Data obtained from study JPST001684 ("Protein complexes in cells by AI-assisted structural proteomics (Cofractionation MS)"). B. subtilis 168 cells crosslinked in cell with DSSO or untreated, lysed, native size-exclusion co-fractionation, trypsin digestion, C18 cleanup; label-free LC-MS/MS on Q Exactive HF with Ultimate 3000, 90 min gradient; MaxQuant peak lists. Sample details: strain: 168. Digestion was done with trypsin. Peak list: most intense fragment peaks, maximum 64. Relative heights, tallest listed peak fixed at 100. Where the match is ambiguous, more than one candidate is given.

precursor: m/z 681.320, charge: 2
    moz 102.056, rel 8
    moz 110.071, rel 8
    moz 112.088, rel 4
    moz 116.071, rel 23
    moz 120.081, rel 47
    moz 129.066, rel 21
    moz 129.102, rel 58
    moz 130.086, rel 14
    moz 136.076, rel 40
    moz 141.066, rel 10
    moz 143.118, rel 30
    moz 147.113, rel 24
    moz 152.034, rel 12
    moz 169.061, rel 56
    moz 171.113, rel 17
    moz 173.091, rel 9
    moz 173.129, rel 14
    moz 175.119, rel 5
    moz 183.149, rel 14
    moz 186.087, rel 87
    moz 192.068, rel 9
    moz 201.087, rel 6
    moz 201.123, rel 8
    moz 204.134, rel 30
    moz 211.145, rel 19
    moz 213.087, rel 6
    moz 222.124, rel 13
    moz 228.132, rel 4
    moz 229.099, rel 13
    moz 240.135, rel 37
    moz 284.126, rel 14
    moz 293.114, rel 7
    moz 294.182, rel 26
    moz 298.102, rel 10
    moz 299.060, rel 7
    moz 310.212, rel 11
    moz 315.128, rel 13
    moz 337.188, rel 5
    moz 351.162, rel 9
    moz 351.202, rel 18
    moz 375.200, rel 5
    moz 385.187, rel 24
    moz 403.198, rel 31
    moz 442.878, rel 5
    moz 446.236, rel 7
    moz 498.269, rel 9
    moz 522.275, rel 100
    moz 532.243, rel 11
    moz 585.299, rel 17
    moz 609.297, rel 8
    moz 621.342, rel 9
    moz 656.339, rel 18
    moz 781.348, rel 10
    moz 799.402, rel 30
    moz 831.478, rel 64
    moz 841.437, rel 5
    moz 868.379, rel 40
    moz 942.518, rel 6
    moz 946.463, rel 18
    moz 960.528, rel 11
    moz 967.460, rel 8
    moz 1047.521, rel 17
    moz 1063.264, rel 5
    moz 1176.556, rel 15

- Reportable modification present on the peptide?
  Yes, it bears methylation on E6.

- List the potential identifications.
  - GQETFE[+14.0157]ASFFGK, fairly confident

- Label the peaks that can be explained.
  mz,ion
102.056,E immonium
120.081,F immonium
129.102,y(1)-18
130.086,y(1)-17
147.113,y(1)
169.061,b(2)-17
186.087,b(2)
204.134,y(2)
298.102,b(3)-17
315.128,b(3)
351.202,y(3)
498.269,y(4)
585.299,y(5)
656.339,y(6)
799.402,y(7)
946.463,y(8)
1047.521,y(9)
1176.556,y(10)

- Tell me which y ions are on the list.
  y1, y2, y3, y4, y5, y6, y7, y8, y9 and y10.

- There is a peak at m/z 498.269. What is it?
  m/z: 498.269 | Ion: y(4) | Description: the last 4 residues (FFGK), charge 1+